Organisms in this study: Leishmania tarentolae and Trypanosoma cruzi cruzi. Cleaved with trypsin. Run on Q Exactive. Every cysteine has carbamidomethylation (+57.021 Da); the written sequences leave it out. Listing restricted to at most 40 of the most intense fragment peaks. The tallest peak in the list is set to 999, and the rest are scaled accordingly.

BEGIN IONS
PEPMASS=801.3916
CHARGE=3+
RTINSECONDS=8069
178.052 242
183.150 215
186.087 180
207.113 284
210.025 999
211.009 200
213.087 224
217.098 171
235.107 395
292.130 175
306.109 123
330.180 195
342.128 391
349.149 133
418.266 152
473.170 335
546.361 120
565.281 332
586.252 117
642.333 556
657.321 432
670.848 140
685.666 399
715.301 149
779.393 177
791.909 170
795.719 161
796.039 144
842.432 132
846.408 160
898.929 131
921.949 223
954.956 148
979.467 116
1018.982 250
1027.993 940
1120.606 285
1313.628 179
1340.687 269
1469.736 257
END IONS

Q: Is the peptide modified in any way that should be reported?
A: None to report.

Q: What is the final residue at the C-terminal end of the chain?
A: It is lysine (K).

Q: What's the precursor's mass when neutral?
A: It comes to 2401.153 Da, via (m/z − 1.00728) × 3.

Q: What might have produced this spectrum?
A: {"FSIPDEMLEGYGEEMKKALSK": "99%"}

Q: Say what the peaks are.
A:
| m/z | ion |
|---|---|
| 418.27 | y4 |
| 546.36 | y5 |
| 1120.61 | y10 |
| 642.33 | y11(2+) |
| 1340.69 | y12 |
| 670.85 | y12(2+) |
| 1469.74 | y13 |
| 791.91 | y14(2+) |
| 921.95 | y16(2+) |
| 979.47 | y17(2+) |
| 1027.99 | y18(2+) |
| 685.67 | y18(3+) |
| 235.11 | b2 |
| 1018.98 | y18-H2O(2+) |
| 217.10 | b2-H2O |
| 330.18 | b3-H2O |
| 207.11 | a2 |
| 795.72 | precursor-NH3(3+) |
| 213.09 | int PD |
| 342.13 | int PDE |
| 473.17 | int PDEM |
| 586.25 | int PDEML |
| 715.30 | int PDEMLE |